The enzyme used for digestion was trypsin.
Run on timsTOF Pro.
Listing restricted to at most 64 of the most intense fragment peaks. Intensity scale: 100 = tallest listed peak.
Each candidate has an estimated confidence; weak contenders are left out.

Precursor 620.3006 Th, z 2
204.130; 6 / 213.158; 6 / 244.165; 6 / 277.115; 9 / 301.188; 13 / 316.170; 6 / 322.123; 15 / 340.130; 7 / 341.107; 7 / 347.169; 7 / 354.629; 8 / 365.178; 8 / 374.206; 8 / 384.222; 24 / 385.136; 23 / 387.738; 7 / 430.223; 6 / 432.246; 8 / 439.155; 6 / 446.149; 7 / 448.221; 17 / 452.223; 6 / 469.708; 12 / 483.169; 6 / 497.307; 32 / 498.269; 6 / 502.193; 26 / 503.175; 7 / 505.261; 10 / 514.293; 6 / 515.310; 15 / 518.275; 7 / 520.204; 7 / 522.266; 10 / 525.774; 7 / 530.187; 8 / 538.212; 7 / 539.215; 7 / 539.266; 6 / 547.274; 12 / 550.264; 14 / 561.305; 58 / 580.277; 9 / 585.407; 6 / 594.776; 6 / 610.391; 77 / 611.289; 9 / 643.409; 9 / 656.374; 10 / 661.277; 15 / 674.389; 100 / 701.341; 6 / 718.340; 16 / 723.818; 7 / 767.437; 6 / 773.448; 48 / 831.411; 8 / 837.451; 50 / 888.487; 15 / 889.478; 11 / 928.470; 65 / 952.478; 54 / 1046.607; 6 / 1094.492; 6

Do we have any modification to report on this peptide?
Yes, the peptide has oxidation on M8.

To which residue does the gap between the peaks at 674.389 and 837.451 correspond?
Delta = 163.062; match: tyrosine (Y) (residue mass 163.063).

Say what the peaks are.
244.165 [y2], 301.188 [y3], 448.221 [y4], 561.305 [y5], 674.389 [y6], 837.451 [y7], 952.478 [y8], 384.222 [y4-64], 497.307 [y5-64], 610.391 [y6-64], 773.448 [y7-64], 888.487 [y8-64], 385.136 [b4-18], 661.277 [b6-18], 611.289 [p-18^2], 505.261 [int. DYLI]

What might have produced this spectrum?
EGTDYLIM[+15.9949]GPK
Match confidence: very strong

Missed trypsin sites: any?
No.

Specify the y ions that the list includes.
y2, y3, y4, y5, y6, y7 and y8.

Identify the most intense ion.
Peak at m/z 674.389, assigned y6: the last 6 residues (LIMGPK), charge 1+.